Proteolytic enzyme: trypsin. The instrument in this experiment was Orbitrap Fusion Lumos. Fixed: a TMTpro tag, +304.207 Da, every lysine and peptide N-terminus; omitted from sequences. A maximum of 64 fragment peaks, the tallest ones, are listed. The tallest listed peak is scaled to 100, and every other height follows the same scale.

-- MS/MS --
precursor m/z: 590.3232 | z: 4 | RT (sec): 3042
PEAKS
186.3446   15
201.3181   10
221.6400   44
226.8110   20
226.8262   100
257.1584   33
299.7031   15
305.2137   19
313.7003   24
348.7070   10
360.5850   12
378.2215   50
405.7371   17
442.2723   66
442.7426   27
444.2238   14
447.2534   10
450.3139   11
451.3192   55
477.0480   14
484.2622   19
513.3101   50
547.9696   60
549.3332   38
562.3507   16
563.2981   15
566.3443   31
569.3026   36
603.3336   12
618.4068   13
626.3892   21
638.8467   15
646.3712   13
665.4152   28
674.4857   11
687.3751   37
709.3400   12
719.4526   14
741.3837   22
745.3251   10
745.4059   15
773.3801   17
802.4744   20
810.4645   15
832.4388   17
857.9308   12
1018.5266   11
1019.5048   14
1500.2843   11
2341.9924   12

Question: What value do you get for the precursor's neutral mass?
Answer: It is 2357.264 Da, since (m/z − 1.00728) × 4 gives that value.

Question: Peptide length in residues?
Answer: The peptide has 15 residues.

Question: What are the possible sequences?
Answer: HALEETPAFQQHVDK - secure

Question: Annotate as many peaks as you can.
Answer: 221.6400 [b1++]; 257.1584 [b2++]; 305.2137 [whole tag]; 313.7003 [b3++]; 378.2215 [b4++]; 442.2723 [b1+]; 442.7426 [b5++]; 444.2238 [int(PAFQ)]; 451.3192 [y1+]; 484.2622 [b6-H2O++]; 513.3101 [b2+]; 566.3443 [y2+]; 603.3336 [y7++]; 626.3892 [b3+]; 638.8467 [y8++]; 665.4152 [y3+]; 687.3751 [y9++]; 709.3400 [int(PAFQQH)]; 802.4744 [y4+]; 857.9308 [y12-H2O++]